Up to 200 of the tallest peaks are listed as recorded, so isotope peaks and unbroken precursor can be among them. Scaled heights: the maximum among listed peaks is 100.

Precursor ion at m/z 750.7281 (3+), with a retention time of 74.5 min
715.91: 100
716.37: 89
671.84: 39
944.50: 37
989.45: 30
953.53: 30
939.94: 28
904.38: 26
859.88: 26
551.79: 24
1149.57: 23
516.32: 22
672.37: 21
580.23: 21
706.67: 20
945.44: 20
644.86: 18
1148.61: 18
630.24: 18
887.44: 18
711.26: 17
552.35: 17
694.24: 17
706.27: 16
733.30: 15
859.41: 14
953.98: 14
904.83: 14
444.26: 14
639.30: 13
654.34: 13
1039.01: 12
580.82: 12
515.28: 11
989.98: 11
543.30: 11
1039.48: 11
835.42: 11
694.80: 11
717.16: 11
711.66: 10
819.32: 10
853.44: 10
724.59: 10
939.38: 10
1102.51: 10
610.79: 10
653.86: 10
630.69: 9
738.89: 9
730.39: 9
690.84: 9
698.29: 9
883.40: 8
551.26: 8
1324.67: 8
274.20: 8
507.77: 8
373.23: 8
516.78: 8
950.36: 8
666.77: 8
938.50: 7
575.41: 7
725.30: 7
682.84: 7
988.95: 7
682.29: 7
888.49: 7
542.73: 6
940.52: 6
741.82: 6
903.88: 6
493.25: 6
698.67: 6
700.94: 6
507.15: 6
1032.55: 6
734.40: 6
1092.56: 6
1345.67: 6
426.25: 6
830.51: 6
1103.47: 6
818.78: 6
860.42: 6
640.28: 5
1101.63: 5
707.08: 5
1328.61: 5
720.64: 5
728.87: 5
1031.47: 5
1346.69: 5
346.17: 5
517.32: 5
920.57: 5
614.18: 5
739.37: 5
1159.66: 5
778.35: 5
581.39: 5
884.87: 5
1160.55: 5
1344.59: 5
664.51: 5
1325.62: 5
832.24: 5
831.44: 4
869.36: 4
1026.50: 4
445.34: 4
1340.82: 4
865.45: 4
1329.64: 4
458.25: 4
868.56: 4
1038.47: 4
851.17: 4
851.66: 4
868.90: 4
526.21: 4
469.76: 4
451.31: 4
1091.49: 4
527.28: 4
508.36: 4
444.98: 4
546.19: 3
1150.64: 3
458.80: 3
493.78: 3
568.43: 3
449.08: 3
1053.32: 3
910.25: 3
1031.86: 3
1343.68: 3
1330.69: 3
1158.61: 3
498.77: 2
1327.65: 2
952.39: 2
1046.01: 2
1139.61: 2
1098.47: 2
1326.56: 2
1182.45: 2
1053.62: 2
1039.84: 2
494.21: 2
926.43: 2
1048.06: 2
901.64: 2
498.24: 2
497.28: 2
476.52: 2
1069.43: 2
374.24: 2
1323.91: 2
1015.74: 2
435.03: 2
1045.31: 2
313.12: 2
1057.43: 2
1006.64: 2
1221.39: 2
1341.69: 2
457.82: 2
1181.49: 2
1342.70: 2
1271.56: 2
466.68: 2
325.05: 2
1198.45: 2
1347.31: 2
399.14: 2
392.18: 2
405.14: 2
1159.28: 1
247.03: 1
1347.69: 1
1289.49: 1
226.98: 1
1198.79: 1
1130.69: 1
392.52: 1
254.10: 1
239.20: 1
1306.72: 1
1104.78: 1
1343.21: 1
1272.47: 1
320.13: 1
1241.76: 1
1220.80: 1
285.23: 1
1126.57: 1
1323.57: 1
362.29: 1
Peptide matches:
1. (tmtpro)-TEENGPVAGFGGDTVAAVVR, 99%
Mods: a TMTpro tag on the N-terminus
Calculated mass: 2249.1613 Da
Precursor mass error: +0.5 ppm
Intensity explained: 24%
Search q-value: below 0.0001
Ions assigned:
y2 274.20
y3 373.23
y3+i 374.24
y4 444.26
y5 515.28
y13^2 610.79
b10-H2O^2 644.86
b10^2 653.86
b12^2 711.26
b4 778.35
b14^2 819.32
y8 830.51
b5 835.42
b15-H2O^2 859.41
y9 887.44
y9+i 888.49
b16^2 or a6 904.38
b17^2 939.94
y10 944.50
y10+i 945.44
b18^2 989.45
b7 1031.47
b19^2 1039.01
y11 1091.49
b8 1102.51
b8+i 1103.47
y12 1148.61
b9 1159.66

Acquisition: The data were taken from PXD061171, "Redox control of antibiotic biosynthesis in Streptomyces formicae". This sample is of Streptomyces formicae origin. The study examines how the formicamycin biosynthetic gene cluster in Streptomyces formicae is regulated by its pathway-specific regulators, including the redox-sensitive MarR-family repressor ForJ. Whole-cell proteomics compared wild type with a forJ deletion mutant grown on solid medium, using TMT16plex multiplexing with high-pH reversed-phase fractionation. Sample details: material: whole-cell biomass; medium: SFM agar; time: 5 days growth. Digested with trypsin. The mass spectrometer used was Orbitrap Eclipse, with CID as the fragmentation method. Fragment masses are of low resolution, good to about 0.5 m/z.